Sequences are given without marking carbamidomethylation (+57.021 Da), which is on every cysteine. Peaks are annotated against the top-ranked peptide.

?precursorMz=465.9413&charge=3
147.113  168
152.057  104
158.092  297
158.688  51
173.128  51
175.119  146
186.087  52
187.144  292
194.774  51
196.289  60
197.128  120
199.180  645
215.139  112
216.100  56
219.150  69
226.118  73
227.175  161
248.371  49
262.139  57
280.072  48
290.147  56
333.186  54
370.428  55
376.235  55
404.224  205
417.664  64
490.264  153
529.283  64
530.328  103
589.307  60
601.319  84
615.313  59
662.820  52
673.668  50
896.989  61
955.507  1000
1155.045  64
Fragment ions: 147.113: y1 +K | 262.139: y2 +D | 601.319: y5 +PEL | 955.507: y8 +PKE | 227.175: b2 +LL | 199.180: a2 | 187.144: internal-LT-28 | 197.128: internal-LT-18 | 215.139: internal-LT
Top hit: LLLTPKEPELDK
Certainty: probable, 90%
PTMs: none | Chemical formula: C64H110N14O20 | Precursor mass error: -0.0 ppm | Matched intensity: 54% | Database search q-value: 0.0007 | Observed mass: 1394.802 Da

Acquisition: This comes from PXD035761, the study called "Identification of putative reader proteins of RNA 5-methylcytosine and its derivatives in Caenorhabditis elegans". Source organism: Caenorhabditis elegans. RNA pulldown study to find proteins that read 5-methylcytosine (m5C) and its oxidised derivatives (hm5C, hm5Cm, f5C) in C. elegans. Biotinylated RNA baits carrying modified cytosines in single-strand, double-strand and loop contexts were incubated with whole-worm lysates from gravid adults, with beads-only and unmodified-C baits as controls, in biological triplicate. Sample details: material: whole worm lysate, RNA bait pulldown; time: gravid adult; medium: NGM plates with E. coli HB101. The digestion used trypsin. Mass spectrometer used: Q Exactive. Fragment peaks have been charge-reduced to 1+ wherever their charge could be determined.